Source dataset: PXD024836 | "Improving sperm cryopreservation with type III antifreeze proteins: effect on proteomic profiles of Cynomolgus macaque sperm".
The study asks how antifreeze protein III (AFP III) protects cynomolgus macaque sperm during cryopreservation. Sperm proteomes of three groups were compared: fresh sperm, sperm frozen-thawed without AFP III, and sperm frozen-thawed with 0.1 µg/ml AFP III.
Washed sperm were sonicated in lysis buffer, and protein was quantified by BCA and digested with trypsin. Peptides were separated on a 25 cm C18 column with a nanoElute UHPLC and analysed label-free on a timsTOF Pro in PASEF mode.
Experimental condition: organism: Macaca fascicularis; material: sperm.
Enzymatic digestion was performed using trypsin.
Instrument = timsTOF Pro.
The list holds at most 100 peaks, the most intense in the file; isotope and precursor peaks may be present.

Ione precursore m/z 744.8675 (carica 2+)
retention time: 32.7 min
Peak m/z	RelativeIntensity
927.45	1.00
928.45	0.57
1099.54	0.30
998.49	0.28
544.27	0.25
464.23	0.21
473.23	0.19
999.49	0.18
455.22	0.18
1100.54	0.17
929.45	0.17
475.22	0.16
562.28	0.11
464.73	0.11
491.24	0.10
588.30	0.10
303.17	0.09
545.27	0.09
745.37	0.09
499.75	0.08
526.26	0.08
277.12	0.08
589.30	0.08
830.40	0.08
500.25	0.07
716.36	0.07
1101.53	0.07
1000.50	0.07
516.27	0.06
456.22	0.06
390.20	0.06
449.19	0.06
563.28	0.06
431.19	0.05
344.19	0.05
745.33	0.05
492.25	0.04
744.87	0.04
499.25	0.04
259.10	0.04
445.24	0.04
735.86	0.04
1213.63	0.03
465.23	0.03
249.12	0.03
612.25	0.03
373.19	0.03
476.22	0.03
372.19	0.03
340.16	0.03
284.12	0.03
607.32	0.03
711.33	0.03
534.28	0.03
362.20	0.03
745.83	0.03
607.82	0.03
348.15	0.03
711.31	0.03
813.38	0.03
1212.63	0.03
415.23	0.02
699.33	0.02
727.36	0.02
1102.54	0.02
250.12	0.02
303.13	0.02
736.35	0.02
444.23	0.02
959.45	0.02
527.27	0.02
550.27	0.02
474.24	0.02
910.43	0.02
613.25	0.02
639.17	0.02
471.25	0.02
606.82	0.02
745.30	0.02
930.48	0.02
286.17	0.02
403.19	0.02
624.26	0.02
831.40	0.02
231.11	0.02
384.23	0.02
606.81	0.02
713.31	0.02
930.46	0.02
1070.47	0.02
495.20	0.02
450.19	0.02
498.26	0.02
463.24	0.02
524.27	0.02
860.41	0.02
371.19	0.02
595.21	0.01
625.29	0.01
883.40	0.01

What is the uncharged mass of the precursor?
The neutral mass is 1487.720 Da, from (m/z − 1.00728) × 2.

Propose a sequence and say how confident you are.
EFLTAPNQLGDQR
Confidence in the match: high, 99%
Next best: nothing close

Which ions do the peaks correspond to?
a(2) at 249.12, b(2)-H2O at 259.10, b(2) at 277.12, y(2) at 303.17, int. PNQ at 340.16, a(3) at 362.20, b(3)-H2O at 372.19, b(3) at 390.20, y(8)-H2O++ at 455.22, y(8)++ at 464.23, y(8)++ isotope at 464.73, y(8)++ 2nd isotope at 465.23, b(4)-H2O at 473.23, b(4)-H2O isotope at 474.24, y(4) at 475.22, y(4) isotope at 476.22, y(9)-NH3++ at 491.24, y(9)++ at 499.75, y(9)++ isotope at 500.25, b(5)-H2O at 544.27, b(5)-H2O isotope at 545.27, y(10)++ at 550.27, b(5) at 562.28, b(5) isotope at 563.28, y(5) at 588.30, y(5) isotope at 589.30, y(11)++ at 606.81, int. PNQLGD at 625.29, y(6)-NH3 at 699.33, y(6) at 716.36, p-H2O++ at 735.86, p++ at 744.87, y(7)-NH3 at 813.38, y(7) at 830.40, y(8)-NH3 at 910.43, y(8) at 927.45, y(8) isotope at 928.45, y(8) 2nd isotope at 929.45, y(8) 3rd isotope at 930.46, y(9) at 998.49, y(9) isotope at 999.49, y(9) 2nd isotope at 1000.50, y(10) at 1099.54, y(10) isotope at 1100.54, y(10) 2nd isotope at 1101.53, y(10) 3rd isotope at 1102.54, y(11) at 1212.63, y(11) isotope at 1213.63

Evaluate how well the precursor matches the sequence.
We calculate m/z 744.8757, so the error is -11.0 ppm.

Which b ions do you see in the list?
b2, b3 and b5.

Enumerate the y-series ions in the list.
y2, y4, y5, y6, y7, y8, y9, y10 and y11.